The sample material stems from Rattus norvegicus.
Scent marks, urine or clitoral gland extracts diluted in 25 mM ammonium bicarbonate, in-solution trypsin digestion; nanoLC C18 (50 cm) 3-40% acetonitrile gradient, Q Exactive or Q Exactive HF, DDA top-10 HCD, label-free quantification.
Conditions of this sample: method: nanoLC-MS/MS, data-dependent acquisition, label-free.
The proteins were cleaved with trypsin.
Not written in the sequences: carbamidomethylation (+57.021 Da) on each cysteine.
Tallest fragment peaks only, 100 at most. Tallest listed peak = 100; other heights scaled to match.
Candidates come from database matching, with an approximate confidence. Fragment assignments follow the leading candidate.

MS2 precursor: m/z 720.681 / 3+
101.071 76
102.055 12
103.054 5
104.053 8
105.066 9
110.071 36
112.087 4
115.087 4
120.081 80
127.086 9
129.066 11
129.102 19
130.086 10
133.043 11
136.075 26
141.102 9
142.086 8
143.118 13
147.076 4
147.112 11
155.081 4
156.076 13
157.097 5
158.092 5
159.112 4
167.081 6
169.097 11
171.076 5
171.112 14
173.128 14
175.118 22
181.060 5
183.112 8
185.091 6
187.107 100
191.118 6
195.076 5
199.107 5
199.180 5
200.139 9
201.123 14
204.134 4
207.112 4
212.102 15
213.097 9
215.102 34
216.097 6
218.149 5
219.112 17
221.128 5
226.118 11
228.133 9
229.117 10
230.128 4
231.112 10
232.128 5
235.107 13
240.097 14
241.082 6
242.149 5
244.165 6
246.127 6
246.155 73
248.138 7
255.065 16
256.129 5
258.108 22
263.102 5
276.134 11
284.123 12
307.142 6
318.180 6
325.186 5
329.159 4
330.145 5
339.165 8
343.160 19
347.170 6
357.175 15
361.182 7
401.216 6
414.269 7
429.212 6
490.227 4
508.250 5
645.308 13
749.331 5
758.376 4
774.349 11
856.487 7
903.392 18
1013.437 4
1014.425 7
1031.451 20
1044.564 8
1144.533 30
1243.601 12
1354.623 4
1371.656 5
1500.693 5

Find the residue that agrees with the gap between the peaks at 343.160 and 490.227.
Difference 147.067, in line with phenylalanine (F) (residue mass 147.068).

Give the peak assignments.
- 175.118: y1
- 246.155: y2
- 361.182: y3
- 508.250: y4
- 645.308: y5
- 774.349: y6
- 903.392: y7
- 1031.451: y8
- 1144.533: y9
- 1243.601: y10
- 1371.656: y11
- 1500.693: y12
- 215.102: b2
- 343.160: b3
- 490.227: b4
- 158.092: y1-NH3
- 1013.437: y8-H2O
- 1014.425: y8-NH3
- 1354.623: y11-NH3
- 187.107: a2
- 143.118: internal AV-CO
- 171.112: internal AV
- 191.118: internal FA-CO
- 200.139: internal VQ-CO
- 201.123: internal VE-CO
- 219.112: internal FA
- 228.133: internal VQ
- 229.117: internal VE
- 235.107: internal FD-CO
- 240.097: internal EQ-H2O
- 242.149: internal LQ
- 248.138: internal QF-CO
- 258.108: internal EQ
- 263.102: internal FD
- 276.134: internal QF
- 318.180: internal FAV
- 339.165: internal VEQ-H2O
- 347.170: internal QFA
- 357.175: internal VEQ
- 101.071: imm. Q
- 102.055: imm. E
- 110.071: imm. H
- 112.087: imm. R-NH3
- 120.081: imm. F

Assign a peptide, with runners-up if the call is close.
* DVQFAVEQVLQEEHFDAR, almost certain

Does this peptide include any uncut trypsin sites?
Count: 0.

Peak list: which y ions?
y1, y2, y3, y4, y5, y6, y7, y8, y9, y10, y11 and y12.